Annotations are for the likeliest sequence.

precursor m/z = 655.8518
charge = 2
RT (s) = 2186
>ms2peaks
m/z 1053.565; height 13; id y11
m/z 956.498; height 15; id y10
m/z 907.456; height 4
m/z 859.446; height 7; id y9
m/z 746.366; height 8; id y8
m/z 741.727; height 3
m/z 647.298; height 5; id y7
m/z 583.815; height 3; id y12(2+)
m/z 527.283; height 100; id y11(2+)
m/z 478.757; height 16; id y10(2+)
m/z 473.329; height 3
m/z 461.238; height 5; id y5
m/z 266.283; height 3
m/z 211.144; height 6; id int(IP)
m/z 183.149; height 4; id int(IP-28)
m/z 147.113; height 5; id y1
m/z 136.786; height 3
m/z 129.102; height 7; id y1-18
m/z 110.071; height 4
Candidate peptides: {"SGIPPLVADGAGEK": "99%"}
Elemental formula: C57H95N15O20
Error: +1.0 ppm
Share of listed intensity explained: 90%
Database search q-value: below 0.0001
From protein: Chitinase-like protein EN03 (LOC103523836, A0A3Q0JKF3)
Position in protein: 308-321
Organism: Diaphorina citri
Observed mass: 1309.689 Da

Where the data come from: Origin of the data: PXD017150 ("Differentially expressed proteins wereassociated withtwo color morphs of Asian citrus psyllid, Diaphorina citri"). organism=Diaphorina citri. The peptides result from digestion with trypsin. The mass spectrometer was Q Exactive.